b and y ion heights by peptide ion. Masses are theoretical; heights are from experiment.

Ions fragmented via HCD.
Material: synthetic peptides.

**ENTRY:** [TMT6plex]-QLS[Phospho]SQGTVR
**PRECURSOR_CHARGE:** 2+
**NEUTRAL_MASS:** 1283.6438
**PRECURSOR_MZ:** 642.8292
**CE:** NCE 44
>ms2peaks
647.347 12.00 <y6>, 560.315 4.00 <y5>, 471.313 23.00 <b2>, 432.257 12.00 <y4>, 375.235 5.00 <y3>,
358.229 71.00 <b1>, 274.187 12.00 <y2>, 175.119 100.00 <y1>

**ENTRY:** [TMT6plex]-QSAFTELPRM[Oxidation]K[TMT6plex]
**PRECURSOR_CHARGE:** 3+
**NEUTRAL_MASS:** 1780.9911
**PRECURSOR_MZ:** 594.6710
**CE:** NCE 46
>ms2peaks
1406.730 22.00 <b10>, 1119.639 3.00 <y7>, 1103.593 5.00 <b8>, 1006.541 31.01 <b7>, 893.457 93.99 <b6>,
764.414 52.00 <b5>, 663.366 75.00 <b4>, 630.351 6.00 <b9^2>, 523.311 4.00 <y2>, 516.298 100.00 <b3>,
445.261 60.01 <b2>, 376.276 54.00 <y1>, 358.229 62.01 <b1>, 120.081 48.00 <immonium F>

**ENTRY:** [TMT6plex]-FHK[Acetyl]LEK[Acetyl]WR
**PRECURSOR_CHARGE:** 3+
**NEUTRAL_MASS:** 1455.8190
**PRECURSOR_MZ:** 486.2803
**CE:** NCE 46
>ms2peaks
943.536 3.00 <y6>, 773.430 15.00 <y5>, 684.403 3.00 <b3>, 660.346 18.01 <y4>, 514.298 36.01 <b2>,
377.239 100.00 <b1>, 361.198 14.00 <y2>, 342.705 5.00 <b3^2>, 257.652 2.00 <b2^2>, 175.119 38.99 <y1>

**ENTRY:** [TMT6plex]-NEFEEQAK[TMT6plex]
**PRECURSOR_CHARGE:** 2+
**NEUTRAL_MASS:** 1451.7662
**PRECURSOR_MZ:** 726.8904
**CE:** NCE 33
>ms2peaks
1109.568 15.00 <y7>, 1077.505 22.00 <b7>, 1006.468 34.01 <b6>, 980.525 45.00 <y6>, 878.409 43.99 <b5>,
833.457 36.01 <y5>, 749.367 52.98 <b4>, 704.414 58.98 <y4>, 620.324 37.01 <b3>, 575.371 58.01 <y3>,
473.256 100.00 <b2>, 447.313 58.98 <y2>, 376.276 85.01 <y1>, 344.213 62.01 <b1>

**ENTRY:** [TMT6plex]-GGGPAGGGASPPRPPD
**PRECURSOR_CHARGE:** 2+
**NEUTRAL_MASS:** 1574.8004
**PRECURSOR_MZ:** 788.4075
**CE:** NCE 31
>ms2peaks
1289.623 4.00 <y15>, 1248.665 6.00 <b13>, 1232.602 10.00 <y14>, 1175.580 8.00 <y13>, 1078.528 2.00 <y12>,
1007.490 10.00 <y11>, 950.469 5.00 <y10>, 898.458 37.99 <b10>, 893.448 4.00 <y9>, 811.426 14.00 <b9>,
765.389 8.00 <y7>, 740.389 6.00 <b8>, 721.889 7.00 <b15^2>, 683.367 6.00 <b7>, 678.357 27.00 <y6>,
673.362 4.00 <b14^2>, 626.346 6.00 <b6>, 624.836 100.00 <b13^2>, 616.805 2.00 <y14^2>, 581.304 3.00 <y5>,
569.324 10.00 <b5>, 498.287 2.00 <b4>, 401.235 17.00 <b3>, 344.213 6.00 <b2>, 328.150 40.99 <y3>,
287.192 9.00 <b1>, 231.098 5.00 <y2>

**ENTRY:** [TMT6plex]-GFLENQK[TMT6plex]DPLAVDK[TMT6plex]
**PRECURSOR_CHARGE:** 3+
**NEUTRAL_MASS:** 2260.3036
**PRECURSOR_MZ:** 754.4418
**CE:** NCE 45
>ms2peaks
986.572 2.00 <y7>, 918.488 9.00 <b6>, 871.545 21.00 <y6>, 800.959 3.00 <b10^2>, 790.430 14.00 <b5>,
774.492 3.00 <y5>, 744.417 2.00 <b9^2>, 695.890 18.99 <b8^2>, 676.387 24.00 <b4>, 661.408 16.00 <y4>,
638.377 4.00 <b7^2>, 590.371 12.00 <y3>, 547.344 28.00 <b3>, 491.303 25.00 <y2>, 434.260 54.98 <b2>,
376.276 100.00 <y1>, 287.192 42.99 <b1>

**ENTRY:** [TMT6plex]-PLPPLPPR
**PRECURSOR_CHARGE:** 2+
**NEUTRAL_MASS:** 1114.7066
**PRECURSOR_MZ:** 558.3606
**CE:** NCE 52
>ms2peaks
789.498 1.00 <y7>, 747.497 2.00 <b5>, 676.414 8.00 <y6>, 579.361 6.00 <y5>, 537.360 5.00 <b3>,
482.309 2.00 <y4>, 440.307 100.00 <b2>, 369.224 23.00 <y3>, 327.223 6.00 <b1>, 290.184 2.00 <y5^2>,
272.172 10.00 <y2>, 175.119 33.01 <y1>

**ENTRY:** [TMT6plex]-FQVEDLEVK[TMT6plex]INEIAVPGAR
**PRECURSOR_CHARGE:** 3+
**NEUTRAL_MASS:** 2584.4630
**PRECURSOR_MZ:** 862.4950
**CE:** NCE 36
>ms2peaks
1495.916 3.33 <y12>, 1396.847 10.00 <y11>, 1206.183 16.66 <b18^2>, 1189.630 13.33 <b8>, 1170.664 6.67 <b17^2>,
1105.123 13.33 <y18^2>, 1093.627 26.66 <b15^2>, 1090.562 33.33 <b7>, 1044.093 50.00 <b14^2>, 1041.094 13.33 <y17^2>,
1039.589 36.67 <y10>, 1008.575 26.66 <b13^2>, 991.560 16.66 <y16^2>, 961.519 16.66 <b6>, 952.032 50.00 <b12^2>,
927.038 13.33 <y15^2>, 926.505 39.99 <y9>, 887.511 16.66 <b11^2>, 869.525 63.33 <y14^2>, 848.435 89.99 <b5>,
830.490 20.00 <b10^2>, 812.983 10.00 <y13^2>, 812.462 13.33 <y8>, 773.948 56.69 <b9^2>, 748.462 33.33 <y12^2>,
733.408 20.00 <b4>, 698.927 20.00 <y11^2>, 683.420 33.33 <y7>, 604.366 23.33 <b3>, 570.336 23.33 <y6>,
505.297 50.00 <b2>, 499.299 16.66 <y5>, 400.230 100.00 <y4>, 377.239 46.66 <b1>, 303.178 3.33 <y3>,
175.119 50.00 <y1>